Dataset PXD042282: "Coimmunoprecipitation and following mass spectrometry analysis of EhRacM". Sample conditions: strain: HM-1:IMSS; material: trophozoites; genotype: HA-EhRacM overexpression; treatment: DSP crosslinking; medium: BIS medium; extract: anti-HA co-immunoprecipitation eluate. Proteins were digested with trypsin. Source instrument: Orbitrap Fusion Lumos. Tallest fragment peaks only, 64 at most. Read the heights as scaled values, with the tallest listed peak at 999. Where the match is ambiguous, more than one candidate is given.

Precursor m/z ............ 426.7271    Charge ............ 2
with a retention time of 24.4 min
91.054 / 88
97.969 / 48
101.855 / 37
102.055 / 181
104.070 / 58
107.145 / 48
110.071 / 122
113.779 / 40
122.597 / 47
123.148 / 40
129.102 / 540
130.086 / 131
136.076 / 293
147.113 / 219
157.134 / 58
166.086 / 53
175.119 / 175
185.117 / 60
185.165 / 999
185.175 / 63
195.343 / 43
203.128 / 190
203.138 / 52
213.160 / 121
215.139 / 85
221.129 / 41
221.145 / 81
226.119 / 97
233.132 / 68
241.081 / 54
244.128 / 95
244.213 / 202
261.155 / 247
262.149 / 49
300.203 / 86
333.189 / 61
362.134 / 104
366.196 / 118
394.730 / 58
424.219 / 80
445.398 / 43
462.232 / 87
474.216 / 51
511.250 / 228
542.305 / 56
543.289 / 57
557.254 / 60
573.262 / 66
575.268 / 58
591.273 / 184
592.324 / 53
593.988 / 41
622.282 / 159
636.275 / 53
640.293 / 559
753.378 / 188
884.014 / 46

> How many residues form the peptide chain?
It contains 7 residues.

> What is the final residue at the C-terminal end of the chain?
K, lysine.

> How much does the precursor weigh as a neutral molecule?
The calculation (m/z − 1.00728) × 2 returns 851.440 Da.

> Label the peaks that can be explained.
185.165 = a2, 640.293 = y5, 129.102 = y1-H2O, 136.076 = immonium Y, 261.155 = y2, 511.250 = y4, 147.113 = y1, 753.378 = y6, 102.055 = immonium E, 622.282 = y5-H2O, 130.086 = y1-NH3, 213.160 = b2, 244.128 = y2-NH3, 424.219 = y3

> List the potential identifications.
1. VIESYNK | 99%

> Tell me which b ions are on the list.
b2.

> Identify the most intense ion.
The peak at m/z 185.165 is assigned to a2, which represents the first 2 residues (VI), charge 1+, minus CO.